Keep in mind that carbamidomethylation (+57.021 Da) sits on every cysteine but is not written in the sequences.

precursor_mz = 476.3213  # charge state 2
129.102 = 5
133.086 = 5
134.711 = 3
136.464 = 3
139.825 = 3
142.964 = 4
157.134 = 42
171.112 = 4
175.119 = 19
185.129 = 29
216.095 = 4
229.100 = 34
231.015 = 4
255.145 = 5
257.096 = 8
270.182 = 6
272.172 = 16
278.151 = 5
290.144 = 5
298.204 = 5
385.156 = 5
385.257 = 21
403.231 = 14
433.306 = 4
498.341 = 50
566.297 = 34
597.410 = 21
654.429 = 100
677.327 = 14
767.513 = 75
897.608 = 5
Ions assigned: 175.119 [y1 +R], 272.172 [y2 +P], 385.257 [y3 +L], 498.341 [y4 +L], 597.410 [y5 +V], 654.429 [y6 +G], 767.513 [y7 +L], 185.129 [b2 +AL], 255.145 [y2-NH3], 157.134 [a2], 171.112 [int LG], 270.182 [int LGV]
Potential peptides:
  ALLGVLLPR	99%
Elemental formula: C45H82N12O10
Theoretical neutral mass: 950.6277 Da
Precursor error: +0.4 ppm
Matched intensity: 70%
Cleavages seen: 7 of 8
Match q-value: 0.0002
Measured neutral mass: 950.628 Da
Residues the ladder does not order: A1-L2

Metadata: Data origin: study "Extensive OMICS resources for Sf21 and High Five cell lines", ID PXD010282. The study covers Spodoptera frugiperda and Trichoplusia ni. Proteolysis: trypsin. Charge deconvolution was applied to those fragments whose charge was readable.